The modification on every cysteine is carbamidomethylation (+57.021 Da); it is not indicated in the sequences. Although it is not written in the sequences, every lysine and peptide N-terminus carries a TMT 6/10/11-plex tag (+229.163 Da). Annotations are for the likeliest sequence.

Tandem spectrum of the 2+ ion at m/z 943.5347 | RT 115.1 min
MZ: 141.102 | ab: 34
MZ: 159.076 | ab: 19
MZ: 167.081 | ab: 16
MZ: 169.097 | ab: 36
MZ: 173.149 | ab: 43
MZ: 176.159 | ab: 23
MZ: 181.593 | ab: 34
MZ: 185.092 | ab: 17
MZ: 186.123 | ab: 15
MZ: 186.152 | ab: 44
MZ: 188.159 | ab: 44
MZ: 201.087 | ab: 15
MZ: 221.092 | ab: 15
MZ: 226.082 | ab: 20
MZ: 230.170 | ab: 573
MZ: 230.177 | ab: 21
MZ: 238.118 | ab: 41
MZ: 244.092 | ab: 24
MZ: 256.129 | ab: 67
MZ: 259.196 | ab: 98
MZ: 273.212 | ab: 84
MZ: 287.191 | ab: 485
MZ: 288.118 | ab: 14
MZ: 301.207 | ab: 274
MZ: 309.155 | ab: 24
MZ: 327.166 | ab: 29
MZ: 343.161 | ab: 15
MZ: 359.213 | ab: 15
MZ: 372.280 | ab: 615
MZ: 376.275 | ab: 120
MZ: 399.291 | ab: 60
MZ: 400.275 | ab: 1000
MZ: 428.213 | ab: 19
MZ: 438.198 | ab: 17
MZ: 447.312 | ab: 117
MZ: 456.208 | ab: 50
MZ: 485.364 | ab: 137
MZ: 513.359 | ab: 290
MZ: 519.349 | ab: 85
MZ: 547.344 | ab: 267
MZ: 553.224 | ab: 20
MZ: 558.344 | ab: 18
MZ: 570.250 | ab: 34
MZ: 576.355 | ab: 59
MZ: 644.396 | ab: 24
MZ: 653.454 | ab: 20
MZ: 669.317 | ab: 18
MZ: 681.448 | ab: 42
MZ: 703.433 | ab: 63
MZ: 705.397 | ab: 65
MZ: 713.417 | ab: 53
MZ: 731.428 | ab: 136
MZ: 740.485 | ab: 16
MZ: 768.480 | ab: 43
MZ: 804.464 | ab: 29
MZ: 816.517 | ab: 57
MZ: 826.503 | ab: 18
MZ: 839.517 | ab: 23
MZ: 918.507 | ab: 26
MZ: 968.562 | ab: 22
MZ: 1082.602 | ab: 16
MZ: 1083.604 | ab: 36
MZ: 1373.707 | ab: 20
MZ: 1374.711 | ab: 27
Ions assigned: 141.102 -> int PA-CO | 159.076 -> int AS | 169.097 -> int PA | 201.087 -> int AE | 226.082 -> int EN-H2O | 230.170 -> cleaved tag | 238.118 -> int PAS-H2O | 244.092 -> int EN | 256.129 -> int PAS | 259.196 -> a1 | 287.191 -> b1 | 288.118 -> int SAE | 327.166 -> int PASA | 343.161 -> int ENV | 372.280 -> a2 | 376.275 -> y1 | 400.275 -> b2 | 447.312 -> y2 | 456.208 -> int PASAE | 485.364 -> a3 | 513.359 -> b3 | 558.344 -> y3-H2O | 570.250 -> int PASAEN | 576.355 -> y3 | 653.454 -> a5 | 681.448 -> b5 | 705.397 -> y4 | 740.485 -> a6 | 768.480 -> b6 | 804.464 -> y5 | 839.517 -> b7 | 918.507 -> y6 | 968.562 -> b8 | 1082.602 -> b9 | 1373.707 -> y11 | 1374.711 -> y11 isotope
Peptide matches: {"GLLPASAENVEEAK": "99%"}
Modifications: only the fixed ones | Precursor error: -0.7 ppm | Matched intensity: 73% | Bonds covered: 12 of 13 | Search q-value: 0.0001 | Neutral mass: 1885.055 Da | Residues the ladder does not order: P4-A5

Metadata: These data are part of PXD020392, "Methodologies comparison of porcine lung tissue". Source organism: Sus scrofa domesticus. The sample: material: lung tissue; tmt mix: control and hydrogen sulfide inhalation lung samples; fraction: fraction 4. enzyme=trypsin. Precursors were fragmented using HCD; instrument: Orbitrap Fusion Lumos.